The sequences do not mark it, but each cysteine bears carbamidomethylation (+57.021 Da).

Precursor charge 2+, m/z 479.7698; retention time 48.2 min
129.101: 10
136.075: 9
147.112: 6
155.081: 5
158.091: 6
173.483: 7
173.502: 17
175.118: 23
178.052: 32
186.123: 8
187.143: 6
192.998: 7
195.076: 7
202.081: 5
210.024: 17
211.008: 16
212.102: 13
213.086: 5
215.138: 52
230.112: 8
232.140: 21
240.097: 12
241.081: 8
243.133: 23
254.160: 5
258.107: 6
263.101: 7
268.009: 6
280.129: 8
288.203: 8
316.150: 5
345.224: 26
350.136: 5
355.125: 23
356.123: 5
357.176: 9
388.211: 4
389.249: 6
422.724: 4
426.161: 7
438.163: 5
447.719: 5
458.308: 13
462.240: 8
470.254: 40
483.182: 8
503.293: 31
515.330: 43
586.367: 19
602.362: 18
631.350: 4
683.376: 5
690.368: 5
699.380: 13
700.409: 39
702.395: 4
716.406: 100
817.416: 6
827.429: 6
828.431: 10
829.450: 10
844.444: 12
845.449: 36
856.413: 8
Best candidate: LENVNTLR - 99%
Modified residues: none; Elemental formula: C40H71N13O14; Calculated mass: 957.5243 Da; Precursor mass error: +0.7 ppm
What each peak is:
ion	m/z
y(1)-NH3	158.091
y(1)	175.118
a(2)	215.138
b(2)	243.133
y(2)	288.203
b(3)	357.176
y(3)	389.249
y(4)	503.293
y(5)	602.362
y(6)-NH3	699.380
y(6)	716.406
y(7)-H2O	827.429
y(7)-NH3	828.431
y(7)	845.449
Further peaks fit a co-eluting peptide: QENAGLLGR, charge 2, m/z 479.26; its peaks: y(2) 232.140, b(2) 258.107, y(3) 345.224, y(4) 458.308, y(5) 515.330, y(6) 586.367, y(7) 700.409, y(8) 829.450

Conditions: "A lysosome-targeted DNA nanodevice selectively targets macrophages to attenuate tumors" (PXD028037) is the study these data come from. The sample is from Mus musculus. Proteins were digested with trypsin. Instrument and fragmentation method: Orbitrap Fusion Lumos, HCD.